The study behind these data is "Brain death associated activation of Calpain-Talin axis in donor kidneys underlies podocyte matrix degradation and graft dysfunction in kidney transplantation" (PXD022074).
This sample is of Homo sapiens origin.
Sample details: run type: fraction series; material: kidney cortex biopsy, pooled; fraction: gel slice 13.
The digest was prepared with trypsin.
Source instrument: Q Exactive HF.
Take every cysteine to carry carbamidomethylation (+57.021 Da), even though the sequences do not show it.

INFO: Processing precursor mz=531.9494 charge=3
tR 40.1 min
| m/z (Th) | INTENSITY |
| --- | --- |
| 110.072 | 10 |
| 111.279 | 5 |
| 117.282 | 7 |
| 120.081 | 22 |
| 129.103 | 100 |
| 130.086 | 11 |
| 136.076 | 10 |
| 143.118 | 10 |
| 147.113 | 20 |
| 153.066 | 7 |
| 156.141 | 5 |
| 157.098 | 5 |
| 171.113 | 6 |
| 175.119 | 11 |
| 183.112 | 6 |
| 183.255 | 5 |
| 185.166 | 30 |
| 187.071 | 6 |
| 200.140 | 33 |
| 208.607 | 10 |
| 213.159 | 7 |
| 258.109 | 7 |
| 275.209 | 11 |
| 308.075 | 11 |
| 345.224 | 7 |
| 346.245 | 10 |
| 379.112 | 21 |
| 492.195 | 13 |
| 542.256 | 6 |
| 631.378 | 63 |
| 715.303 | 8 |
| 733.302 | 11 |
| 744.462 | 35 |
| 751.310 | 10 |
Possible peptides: {"CM(+15.99)ALSTAVLVGEAKK": 0.99}
Modified residues: oxidation on M2 | Theoretical neutral mass: 1592.8266 Da | Source protein: Methylmalonate-semialdehyde/malonate-semialdehyde dehydrogenase [acylating], mitochondrial (ALDH6A1, Q02252) | Order taken from the database: C1-M2, S5-A7, V10-E12
Fragment matches: 129.103 [y1-H2O] | 631.378 [y6] | 744.462 [y7] | 379.112 [b3] | 147.113 [y1] | 492.195 [b4] | 130.086 [y1-NH3] | 733.302 [b7-H2O] | 308.075 [b2] | 275.209 [y2] | 751.310 [b7] | 346.245 [y3] | 258.109 [GEA internal]